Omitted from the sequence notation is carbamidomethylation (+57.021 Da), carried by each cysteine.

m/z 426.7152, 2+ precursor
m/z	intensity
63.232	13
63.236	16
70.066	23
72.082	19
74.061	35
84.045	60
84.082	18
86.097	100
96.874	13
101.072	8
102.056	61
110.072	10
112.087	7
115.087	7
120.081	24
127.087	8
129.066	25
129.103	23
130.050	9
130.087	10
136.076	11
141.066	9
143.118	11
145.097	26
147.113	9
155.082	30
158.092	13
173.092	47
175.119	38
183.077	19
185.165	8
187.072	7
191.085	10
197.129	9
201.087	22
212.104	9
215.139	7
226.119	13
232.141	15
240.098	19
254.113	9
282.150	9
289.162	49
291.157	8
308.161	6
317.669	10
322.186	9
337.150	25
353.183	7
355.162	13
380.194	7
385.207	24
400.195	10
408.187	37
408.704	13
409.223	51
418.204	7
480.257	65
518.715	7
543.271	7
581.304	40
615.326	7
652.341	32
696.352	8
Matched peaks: y1 (175.119) | y2 (322.186) | y3 (409.223) | y4 (480.257) | y5 (581.304) | y5++ (291.157) | y6 (652.341) | b2 (201.087) | y1-NH3 (158.092) | y5-H2O++ (282.150) | y6-H2O++ (317.669) | y7-H2O++ (353.183) | b2-H2O (183.077) | b3-H2O (254.113) | b4-H2O (355.162) | a1 (102.056) | a2 (173.092) | parent-NH3++ (418.204) | imm(T) (74.061) | imm(E-H2O) (84.045) | imm(R-NH3) (112.087) | imm(F) (120.081)
Possible peptides:
1. EAATASFR (confidence 99%)
Mods: none
Elemental formula: C36H57N11O13
Theoretical neutral mass: 851.4137 Da
Precursor mass error: +2.5 ppm
Cleavages seen: 6 of 7
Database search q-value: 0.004
Residues whose order the peaks leave open: E1-A2

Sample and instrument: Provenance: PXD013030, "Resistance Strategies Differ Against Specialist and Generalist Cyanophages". Sample details: organism: Synechococcus; treatment: cyanophage infection. The peptides result from digestion with trypsin. Instrument: Q Exactive; fragmentation: HCD.